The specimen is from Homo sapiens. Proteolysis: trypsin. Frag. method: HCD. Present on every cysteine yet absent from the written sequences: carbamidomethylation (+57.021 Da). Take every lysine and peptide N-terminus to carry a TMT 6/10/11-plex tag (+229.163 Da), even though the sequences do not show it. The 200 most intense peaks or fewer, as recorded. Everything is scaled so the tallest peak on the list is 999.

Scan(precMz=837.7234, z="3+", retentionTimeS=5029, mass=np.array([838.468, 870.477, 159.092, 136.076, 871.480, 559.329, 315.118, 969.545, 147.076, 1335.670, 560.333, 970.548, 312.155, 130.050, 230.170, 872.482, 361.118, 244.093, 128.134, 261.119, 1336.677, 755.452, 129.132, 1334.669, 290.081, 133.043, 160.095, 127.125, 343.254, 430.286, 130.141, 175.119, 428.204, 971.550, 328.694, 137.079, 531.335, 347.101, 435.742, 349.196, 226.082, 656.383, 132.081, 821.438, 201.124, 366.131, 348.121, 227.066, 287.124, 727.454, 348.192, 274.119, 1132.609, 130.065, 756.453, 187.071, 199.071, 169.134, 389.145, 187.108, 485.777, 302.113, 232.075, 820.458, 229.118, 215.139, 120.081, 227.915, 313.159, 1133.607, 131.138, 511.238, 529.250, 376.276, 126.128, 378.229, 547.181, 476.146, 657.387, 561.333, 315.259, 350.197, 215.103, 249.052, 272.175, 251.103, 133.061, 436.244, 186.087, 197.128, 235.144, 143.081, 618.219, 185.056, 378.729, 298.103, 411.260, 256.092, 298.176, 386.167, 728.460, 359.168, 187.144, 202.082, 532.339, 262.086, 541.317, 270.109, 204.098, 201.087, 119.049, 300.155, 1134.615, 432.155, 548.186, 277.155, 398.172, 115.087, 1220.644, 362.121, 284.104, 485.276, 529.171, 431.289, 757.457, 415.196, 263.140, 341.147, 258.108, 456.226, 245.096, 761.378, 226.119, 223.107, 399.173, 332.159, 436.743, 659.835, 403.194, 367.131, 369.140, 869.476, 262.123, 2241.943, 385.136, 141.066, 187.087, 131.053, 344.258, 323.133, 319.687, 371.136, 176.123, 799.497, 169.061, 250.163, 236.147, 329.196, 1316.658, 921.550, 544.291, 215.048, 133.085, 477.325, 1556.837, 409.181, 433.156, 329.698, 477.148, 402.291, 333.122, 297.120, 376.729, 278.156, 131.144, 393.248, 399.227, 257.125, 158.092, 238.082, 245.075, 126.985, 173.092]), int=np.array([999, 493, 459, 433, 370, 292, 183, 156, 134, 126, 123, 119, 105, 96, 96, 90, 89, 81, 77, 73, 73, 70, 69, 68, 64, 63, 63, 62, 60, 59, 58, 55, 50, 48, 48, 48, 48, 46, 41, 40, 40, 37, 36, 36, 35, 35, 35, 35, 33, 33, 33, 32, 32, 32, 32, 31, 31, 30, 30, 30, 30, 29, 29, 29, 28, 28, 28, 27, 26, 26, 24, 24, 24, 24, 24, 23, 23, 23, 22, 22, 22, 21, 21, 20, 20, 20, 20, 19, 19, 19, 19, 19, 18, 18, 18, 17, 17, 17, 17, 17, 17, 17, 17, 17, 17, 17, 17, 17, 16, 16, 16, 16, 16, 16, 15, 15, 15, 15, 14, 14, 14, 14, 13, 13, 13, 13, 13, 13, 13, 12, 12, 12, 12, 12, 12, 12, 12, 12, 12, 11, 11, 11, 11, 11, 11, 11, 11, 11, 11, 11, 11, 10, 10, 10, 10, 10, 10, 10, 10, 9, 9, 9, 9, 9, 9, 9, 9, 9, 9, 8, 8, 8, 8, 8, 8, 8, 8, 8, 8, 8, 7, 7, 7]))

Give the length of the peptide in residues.
The peptide has 20 residues.

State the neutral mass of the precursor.
The m/z less the proton mass (1.00728), all multiplied by 3, is 2510.148 Da.

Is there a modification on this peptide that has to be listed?
None.

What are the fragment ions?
{"147.076": "y1", "261.119": "y2", "332.159": "y3", "403.194": "y4", "343.254": "b1", "430.286": "b2", "559.329": "b3", "656.383": "b4", "755.452": "b5", "870.477": "b6", "969.545": "b7", "1132.609": "b8", "1334.669": "b10", "244.093": "y2-17", "386.167": "y4-17", "541.317": "b3-18", "1316.658": "b10-18", "315.259": "a1", "402.291": "a2", "531.335": "a3", "727.454": "a5", "115.087": "internal AA-28", "143.081": "internal AA", "158.092": "internal AN-28", "169.134": "internal PV-28", "173.092": "internal EA-28", "186.087": "internal AN", "187.071": "internal DA", "187.108": "internal VD-28", "197.128": "internal PV", "201.087": "internal EA", "201.124": "internal ID-28", "215.103": "internal VD", "223.107": "internal YS-28", "229.118": "internal ID", "232.075": "internal AC", "235.144": "internal VY-28", "251.103": "internal YS", "257.125": "internal AAN", "262.086": "internal CE-28", "263.140": "internal VY", "274.119": "internal DW-28", "290.081": "internal CE", "300.155": "internal IDA", "302.113": "internal DW", "312.155": "internal PVD", "347.101": "internal DAC", "348.121": "internal YSD-18", "361.118": "internal ACE", "366.131": "internal YSD", "371.136": "internal SDW-18", "389.145": "internal SDW", "415.196": "internal DWI", "432.155": "internal ACEA", "476.146": "internal DACE", "133.043": "immonium C(cam)", "136.076": "immonium Y", "159.092": "immonium W", "230.170": "cleaved tag", "126.128": "reporter ion", "127.125": "reporter ion", "128.134": "reporter ion", "129.132": "reporter ion", "130.141": "reporter ion", "131.138": "reporter ion", "131.144": "reporter ion", "137.079": "immonium Y isotope", "160.095": "immonium W isotope", "245.096": "y2-17 isotope", "262.123": "y2 isotope", "313.159": "internal PVD isotope", "344.258": "b1 isotope", "362.121": "internal ACE isotope", "367.131": "internal YSD isotope", "431.289": "b2 isotope", "433.156": "internal ACEA isotope", "477.148": "internal DACE isotope", "532.339": "a3 isotope", "560.333": "b3 isotope", "561.333": "b3 2nd isotope", "657.387": "b4 isotope", "728.460": "a5 isotope", "756.453": "b5 isotope", "757.457": "b5 2nd isotope", "871.480": "b6 isotope", "872.482": "b6 2nd isotope", "970.548": "b7 isotope", "971.550": "b7 2nd isotope", "1133.607": "b8 isotope", "1134.615": "b8 2nd isotope"}

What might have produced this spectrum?
LSEPVDVYSDWIDACEAANQ (confidence 0.99)

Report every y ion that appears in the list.
y1, y2, y3 and y4.

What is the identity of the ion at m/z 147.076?
That peak, m/z 147.076, is y1: the last residue (Q), charge 1+.